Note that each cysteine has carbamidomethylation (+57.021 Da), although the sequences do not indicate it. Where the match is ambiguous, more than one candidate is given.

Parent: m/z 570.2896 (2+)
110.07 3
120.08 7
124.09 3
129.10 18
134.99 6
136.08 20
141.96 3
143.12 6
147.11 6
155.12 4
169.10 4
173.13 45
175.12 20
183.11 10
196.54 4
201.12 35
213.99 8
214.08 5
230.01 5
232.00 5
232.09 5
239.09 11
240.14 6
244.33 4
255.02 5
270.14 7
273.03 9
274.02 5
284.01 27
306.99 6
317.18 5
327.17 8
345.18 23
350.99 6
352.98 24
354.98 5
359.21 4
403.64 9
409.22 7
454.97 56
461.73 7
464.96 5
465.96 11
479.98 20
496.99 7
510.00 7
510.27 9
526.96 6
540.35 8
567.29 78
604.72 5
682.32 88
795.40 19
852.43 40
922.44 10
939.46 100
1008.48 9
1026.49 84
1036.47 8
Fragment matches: 175.12: y1, 409.22: y3, 510.27: y4, 567.29: y5, 682.32: y6, 795.40: y7, 852.43: y8, 939.46: y9, 1026.49: y10, 201.12: b2, 345.18: b4, 922.44: y9-NH3, 1008.48: y10-H2O, 183.11: b2-H2O, 270.14: b3-H2O, 327.17: b4-H2O, 173.13: a2, 317.18: a4, 214.08: int(SSG-H2O), 232.09: int(SSG), 120.08: Imm-F
ID: ISSGLDGTSFR
Probability: 99%
PTMs: none
Theoretical neutral mass: 1138.5619 Da
Mass error: +2.5 ppm
Bond coverage: 9 of 10
Taxon: Homo sapiens
Precursor neutral mass: 1138.565 Da

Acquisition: The sample under study is from Homo sapiens. Peptide fragmentation: HCD.